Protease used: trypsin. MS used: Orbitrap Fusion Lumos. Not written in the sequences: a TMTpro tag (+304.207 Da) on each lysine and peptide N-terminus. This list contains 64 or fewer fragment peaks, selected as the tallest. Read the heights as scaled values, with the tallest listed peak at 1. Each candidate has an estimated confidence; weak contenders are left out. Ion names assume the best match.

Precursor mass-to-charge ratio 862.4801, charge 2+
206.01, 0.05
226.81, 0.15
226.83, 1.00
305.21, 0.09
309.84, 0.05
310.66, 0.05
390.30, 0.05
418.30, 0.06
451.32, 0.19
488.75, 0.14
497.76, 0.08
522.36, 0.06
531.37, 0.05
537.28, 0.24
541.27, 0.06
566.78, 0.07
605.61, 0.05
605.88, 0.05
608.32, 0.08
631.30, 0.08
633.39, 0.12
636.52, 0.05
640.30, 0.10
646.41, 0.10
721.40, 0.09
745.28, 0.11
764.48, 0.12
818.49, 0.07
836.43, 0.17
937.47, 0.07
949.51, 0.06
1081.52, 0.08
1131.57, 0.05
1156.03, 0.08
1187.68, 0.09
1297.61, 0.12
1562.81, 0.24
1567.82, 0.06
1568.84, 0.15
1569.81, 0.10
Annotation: 537.28 -> y4, 949.51 -> y8, 418.30 -> b1 +L, 531.37 -> b2 +I, 646.41 -> b3 +D, 1187.68 -> b8, 390.30 -> a1, 305.21 -> tag ion
Possible peptides:
  LIDEALLDQYAR (confidence 90%)
Chemical formula: C71[13C]7H127N17[15N]2O24
Error: -1.2 ppm
Bond coverage: 5 of 11
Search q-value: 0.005
Observed mass: 1722.946 Da